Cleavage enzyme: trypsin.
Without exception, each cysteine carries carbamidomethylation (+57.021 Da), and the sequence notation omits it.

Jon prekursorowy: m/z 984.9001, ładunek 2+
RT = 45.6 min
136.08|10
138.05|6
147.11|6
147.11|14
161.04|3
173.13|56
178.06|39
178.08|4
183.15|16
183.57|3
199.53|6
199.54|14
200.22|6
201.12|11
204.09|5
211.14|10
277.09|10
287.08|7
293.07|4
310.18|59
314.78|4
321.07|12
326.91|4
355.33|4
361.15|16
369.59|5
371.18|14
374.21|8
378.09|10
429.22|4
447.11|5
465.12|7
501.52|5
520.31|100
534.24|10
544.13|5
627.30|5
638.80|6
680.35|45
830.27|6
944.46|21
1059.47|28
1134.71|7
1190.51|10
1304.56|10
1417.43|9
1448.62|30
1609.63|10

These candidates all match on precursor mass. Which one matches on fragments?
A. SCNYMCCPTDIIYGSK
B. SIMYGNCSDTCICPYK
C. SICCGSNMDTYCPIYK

Answer: C, SICCGSNMDTYCPIYK. The number of matched b and y ions is 1 for A, 4 for B and 11 for C.

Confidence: 99%
Peak identities: 136.08 immonium Y, 147.11 y1, 173.13 a2, 183.15 PI-CO internal, 201.12 b2, 211.14 PI internal, 293.07 CC-CO internal, 310.18 y2, 321.07 CC internal, 361.15 b3, 371.18 CPI internal, 374.21 PIY internal, 378.09 CCG internal, 465.12 CCGS internal, 520.31 y4, 534.24 YCPI internal, 680.35 y5, 944.46 y7, 1059.47 y8, 1190.51 y9, 1304.56 y10, 1448.62 y12